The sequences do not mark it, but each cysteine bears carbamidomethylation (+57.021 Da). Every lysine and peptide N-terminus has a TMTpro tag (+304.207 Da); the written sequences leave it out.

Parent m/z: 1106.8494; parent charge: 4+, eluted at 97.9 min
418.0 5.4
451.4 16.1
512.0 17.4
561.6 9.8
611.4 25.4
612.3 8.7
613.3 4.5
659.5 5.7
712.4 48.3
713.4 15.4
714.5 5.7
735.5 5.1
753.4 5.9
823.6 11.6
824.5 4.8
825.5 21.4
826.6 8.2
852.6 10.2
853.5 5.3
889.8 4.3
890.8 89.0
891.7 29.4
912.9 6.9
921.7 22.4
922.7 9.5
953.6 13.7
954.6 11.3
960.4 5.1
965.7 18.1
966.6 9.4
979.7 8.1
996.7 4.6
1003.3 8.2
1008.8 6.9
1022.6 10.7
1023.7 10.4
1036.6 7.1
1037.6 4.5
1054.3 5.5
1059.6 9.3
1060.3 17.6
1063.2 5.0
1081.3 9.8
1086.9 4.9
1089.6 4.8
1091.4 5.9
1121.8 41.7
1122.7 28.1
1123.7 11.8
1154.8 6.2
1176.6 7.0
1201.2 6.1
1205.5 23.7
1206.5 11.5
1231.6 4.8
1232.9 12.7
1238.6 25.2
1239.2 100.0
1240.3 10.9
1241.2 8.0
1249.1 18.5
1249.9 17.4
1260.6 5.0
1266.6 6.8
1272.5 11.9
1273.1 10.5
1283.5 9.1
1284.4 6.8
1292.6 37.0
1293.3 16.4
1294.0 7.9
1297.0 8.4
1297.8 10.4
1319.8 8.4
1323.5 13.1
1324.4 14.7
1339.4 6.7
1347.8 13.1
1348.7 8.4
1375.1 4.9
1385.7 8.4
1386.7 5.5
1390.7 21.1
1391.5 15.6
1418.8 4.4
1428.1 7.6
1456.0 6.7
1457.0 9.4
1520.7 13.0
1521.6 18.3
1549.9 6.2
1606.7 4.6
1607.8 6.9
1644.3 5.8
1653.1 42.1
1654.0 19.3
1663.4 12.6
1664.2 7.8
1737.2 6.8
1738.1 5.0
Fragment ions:
451.4 y(1)
512.0 b(7) 2+
611.4 y(2)
612.3 y(2) M+1
712.4 y(3)
713.4 y(3) M+1
735.5 b(4)-H2O
753.4 b(4)
823.6 y(11) 2+
825.5 y(4)
826.6 y(4) M+1
852.6 b(5)
853.5 b(5) M+1
890.8 b(11) 2+
921.7 y(13) 2+
953.6 y(5)
965.7 b(6)
966.6 b(6) M+1
1003.3 b(13) 2+
1022.6 b(7)
1059.6 b(14) 2+
1121.8 b(8)
1122.7 b(8) M+1
1205.5 b(17) 2+
1249.1 b(18) 2+
1283.5 b(19)-H2O 2+
1292.6 b(19) 2+
1319.8 a(10)
1323.5 y(21) 2+
1347.8 b(10)
1348.7 b(10) M+1
1385.7 y(9)
1386.7 y(9) M+1
1390.7 b(21) 2+
1456.0 b(22) 2+
1520.7 b(23) 2+
1606.7 b(25) 2+
1663.4 b(26) 2+
Likeliest peptide: AYLTVLGVPEKPQISGFSSPVMEGDLM(+15.99)QLTCK (confidence 0.95)
Modified residues: oxidation on M27 | Chemical formula: C179[13C]21H326N40[15N]6O58S3 | Monoisotopic mass: 4423.3663 Da | Mass error: +0.5 ppm | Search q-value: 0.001 | Protein: Cell adhesion molecule 2 (CADM2, Q8N3J6) | Location: 116-147 | Stretches of unproven order: A1-T4, P9-E10, P12-Q13, S15-F17, P20-V21, G24-D25

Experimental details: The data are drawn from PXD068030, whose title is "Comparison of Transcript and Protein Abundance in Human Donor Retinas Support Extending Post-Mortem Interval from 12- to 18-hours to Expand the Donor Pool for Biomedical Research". Derived from Homo sapiens. Conditions of this sample: material: retina (macular punch inferior to fovea); mixed in multiplex: post-mortem interval 12 h and 18 h, 7 donors; fraction: high pH fraction 40% acetonitrile. The proteins were cleaved with trypsin. These are CID spectra acquired on Orbitrap Eclipse. Low-resolution MS/MS; allow 0.5 m/z on fragment masses.